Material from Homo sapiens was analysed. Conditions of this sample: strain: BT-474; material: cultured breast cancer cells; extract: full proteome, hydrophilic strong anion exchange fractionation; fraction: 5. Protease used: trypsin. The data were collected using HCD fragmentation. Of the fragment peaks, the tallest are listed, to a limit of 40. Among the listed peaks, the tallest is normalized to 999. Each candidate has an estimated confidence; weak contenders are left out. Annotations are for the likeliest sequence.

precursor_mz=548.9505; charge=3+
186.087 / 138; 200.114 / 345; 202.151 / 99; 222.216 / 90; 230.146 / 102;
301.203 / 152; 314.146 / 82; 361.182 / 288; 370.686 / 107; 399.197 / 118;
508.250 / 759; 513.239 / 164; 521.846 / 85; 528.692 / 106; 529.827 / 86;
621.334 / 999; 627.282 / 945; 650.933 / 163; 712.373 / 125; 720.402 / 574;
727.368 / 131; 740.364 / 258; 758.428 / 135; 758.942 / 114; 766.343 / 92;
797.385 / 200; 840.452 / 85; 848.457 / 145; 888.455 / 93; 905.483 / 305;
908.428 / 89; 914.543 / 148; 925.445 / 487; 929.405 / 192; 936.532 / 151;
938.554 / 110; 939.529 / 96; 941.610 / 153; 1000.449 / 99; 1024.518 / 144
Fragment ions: 361.182 = y3 | 508.250 = y4 | 621.334 = y5 | 720.402 = y6 | 848.457 = y7 | 905.483 = y8 | 200.114 = b1 | 513.239 = b4 | 627.282 = b5 | 314.146 = b5++ | 740.364 = b6 | 370.686 = b6++ | 797.385 = b7 | 399.197 = b7++ | 925.445 = b8 | 1024.518 = b9 | 888.455 = y8-NH3 | 712.373 = a6 | 186.087 = int GQ
Leading candidate: (carb)-RPSENLGQVLFGER, near certain, 99%
PTMs: carbamylation on the N-terminus
Matched intensity: 72%
Backbone bonds with an ion: 9 of 13
Organism: Homo sapiens
Measured neutral mass: 1643.830 Da
Residues the ladder does not order: P2-E4, G12-R14